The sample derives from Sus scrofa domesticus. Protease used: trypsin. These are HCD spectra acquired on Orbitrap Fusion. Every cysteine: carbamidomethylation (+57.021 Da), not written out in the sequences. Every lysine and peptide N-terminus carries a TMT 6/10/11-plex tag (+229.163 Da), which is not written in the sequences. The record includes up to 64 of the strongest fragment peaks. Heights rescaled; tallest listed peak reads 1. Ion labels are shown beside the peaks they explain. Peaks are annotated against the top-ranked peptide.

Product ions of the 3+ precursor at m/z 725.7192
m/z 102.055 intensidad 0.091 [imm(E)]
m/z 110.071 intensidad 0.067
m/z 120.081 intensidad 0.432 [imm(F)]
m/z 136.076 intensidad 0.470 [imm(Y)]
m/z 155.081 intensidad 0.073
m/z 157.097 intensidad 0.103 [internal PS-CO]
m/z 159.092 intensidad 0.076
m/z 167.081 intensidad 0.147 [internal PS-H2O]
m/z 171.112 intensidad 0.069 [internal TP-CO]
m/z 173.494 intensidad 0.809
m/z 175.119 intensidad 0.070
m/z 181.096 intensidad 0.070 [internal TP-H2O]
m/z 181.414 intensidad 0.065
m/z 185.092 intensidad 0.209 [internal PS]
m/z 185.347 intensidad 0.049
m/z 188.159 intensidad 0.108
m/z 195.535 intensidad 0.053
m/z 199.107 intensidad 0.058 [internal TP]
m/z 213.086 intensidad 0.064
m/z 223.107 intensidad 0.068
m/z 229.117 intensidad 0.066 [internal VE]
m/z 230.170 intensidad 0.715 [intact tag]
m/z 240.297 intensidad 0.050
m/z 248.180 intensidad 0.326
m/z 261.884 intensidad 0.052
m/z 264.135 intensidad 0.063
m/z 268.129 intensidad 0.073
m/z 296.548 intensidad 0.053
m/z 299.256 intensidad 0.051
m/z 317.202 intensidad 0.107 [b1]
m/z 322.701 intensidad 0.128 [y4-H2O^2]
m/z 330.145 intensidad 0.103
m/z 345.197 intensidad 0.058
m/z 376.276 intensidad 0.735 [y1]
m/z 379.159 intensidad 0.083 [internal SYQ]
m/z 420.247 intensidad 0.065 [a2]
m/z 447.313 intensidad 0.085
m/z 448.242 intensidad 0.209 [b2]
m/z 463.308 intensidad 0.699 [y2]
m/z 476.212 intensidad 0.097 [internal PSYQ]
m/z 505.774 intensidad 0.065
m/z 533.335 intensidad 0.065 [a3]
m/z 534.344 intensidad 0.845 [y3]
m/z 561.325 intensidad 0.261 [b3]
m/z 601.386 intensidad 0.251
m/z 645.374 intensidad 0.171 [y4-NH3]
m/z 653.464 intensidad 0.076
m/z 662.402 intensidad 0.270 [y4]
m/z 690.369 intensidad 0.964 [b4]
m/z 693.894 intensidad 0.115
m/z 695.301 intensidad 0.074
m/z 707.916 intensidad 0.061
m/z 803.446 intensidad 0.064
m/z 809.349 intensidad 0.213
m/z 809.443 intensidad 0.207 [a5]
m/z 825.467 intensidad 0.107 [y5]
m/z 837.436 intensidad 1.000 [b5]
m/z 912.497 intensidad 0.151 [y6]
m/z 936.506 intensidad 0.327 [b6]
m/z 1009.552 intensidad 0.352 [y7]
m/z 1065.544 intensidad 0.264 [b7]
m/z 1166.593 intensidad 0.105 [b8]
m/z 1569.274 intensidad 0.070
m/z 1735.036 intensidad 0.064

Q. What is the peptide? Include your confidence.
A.
* SMLEFVETPSYQASK: 99%

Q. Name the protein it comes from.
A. Nebulette (NEBL, A0A8D1UAW1), residues 349 to 363 (shared; other genes: 18).

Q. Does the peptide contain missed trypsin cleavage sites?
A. None.